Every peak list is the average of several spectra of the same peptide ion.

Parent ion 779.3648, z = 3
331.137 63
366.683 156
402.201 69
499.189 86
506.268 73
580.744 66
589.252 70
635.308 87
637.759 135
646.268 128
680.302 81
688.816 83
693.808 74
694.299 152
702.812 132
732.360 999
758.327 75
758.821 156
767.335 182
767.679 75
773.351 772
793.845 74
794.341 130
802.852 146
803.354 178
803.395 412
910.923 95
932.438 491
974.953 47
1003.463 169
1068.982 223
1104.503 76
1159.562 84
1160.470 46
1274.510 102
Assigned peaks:
- 732.360: y6
- 773.351: precursor-18^3+
- 932.438: y8
- 803.395: y7
- 1068.982: y19^2+
- 767.335: b14^2+
- 803.354: b15^2+ isotope
- 1003.463: y18^2+
- 758.821: b14-17^2+
- 366.683: y6^2+
- 694.299: b13-17^2+
- 802.852: b15^2+
- 637.759: b12-17^2+
- 702.812: b13^2+
- 794.341: b15-17^2+
- 646.268: b12^2+
- 1274.510: b12-17
- 910.923: y16^2+
- 635.308: y5
- 499.189: b5-17
- 1159.562: y11
- 1104.503: y20^2+
- 758.327: b14-18^2+
- 693.808: b13-18^2+
- 793.845: b15-18^2+
- 506.268: y4
- 589.252: b10^2+
- 402.201: y7^2+
- 580.744: b10-17^2+
- 331.137: b3
- 974.953: y17^2+
- 1160.470: b10-17
Possible identities:
1) QAMGQFEHFTGGIEAPESLMR - high
PTMs: none
Molecular formula: C101H154N28O32S2
Bonds covered: 12 of 20

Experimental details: Species of origin: Zea mays. The experiment used CID for fragmentation.